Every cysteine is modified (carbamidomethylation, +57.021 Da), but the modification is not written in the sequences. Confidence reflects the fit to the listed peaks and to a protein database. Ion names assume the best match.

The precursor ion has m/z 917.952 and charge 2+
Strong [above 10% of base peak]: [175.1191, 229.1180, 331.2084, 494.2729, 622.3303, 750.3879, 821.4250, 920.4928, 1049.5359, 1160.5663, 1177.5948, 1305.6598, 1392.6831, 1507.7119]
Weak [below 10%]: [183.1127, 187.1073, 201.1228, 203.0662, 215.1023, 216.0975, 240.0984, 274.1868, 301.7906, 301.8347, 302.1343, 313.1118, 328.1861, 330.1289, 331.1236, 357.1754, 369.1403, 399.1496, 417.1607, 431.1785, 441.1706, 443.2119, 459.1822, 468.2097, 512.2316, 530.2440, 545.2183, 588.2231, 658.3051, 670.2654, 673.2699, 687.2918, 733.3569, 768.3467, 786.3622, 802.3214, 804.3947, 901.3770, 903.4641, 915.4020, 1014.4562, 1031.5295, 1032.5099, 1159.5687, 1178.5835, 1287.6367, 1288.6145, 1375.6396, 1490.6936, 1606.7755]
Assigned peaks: y1 = 175.1191; internal DV-CO = 187.1073; a2 = 201.1228; internal DS = 203.0662; internal DV = 215.1023; internal SQ = 216.0975; b2 = 229.1180; y2 = 274.1868; internal VDS = 302.1343; internal DSQ-H2O = 313.1118; b3 = 328.1861; internal DVD = 330.1289; internal DSQ = 331.1236; y3 = 331.2084; internal QEV = 357.1754; internal DVDS = 417.1607; b4 = 443.2119; internal DSQQ = 459.1822; y4 = 494.2729; b5-H2O = 512.2316; b5 = 530.2440; y5 = 622.3303; b6 = 658.3051; y6-NH3 = 733.3569; y6 = 750.3879; b7-H2O = 768.3467; b7 = 786.3622; y7-NH3 = 804.3947; y7 = 821.4250; y8-NH3 = 903.4641; b8 = 915.4020; y8 = 920.4928; y9-H2O = 1031.5295; y9-NH3 = 1032.5099; y9 = 1049.5359; y10-NH3 = 1160.5663; y10 = 1177.5948; y11-H2O = 1287.6367; y11-NH3 = 1288.6145; y11 = 1305.6598; y12 = 1392.6831; y13-NH3 = 1490.6936; y13 = 1507.7119; y14 = 1606.7755
Putative peptide: IDVDSQQEVAQQYGVR - 0.99
Molecular formula: C77H123N23O29
Matched intensity: 91%
Bonds covered: 14 of 15
Protein match: Thioredoxin domain-containing protein (SMACR_01288, A0A8S9A085)
Location: 24-39
Species: Sordaria macrospora
Precursor neutral mass: 1833.889 Da
Order taken from the database: I1-D2

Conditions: The material is from Sordaria macrospora. Recorded for this sample: strain: R19027 (wild type); genotype: wild type; genome: PRJNA391581; material: mycelium; time: 7 days; medium: BMM liquid medium; method: trypsin digestion, pH 8. Enzymatic digestion was performed using trypsin.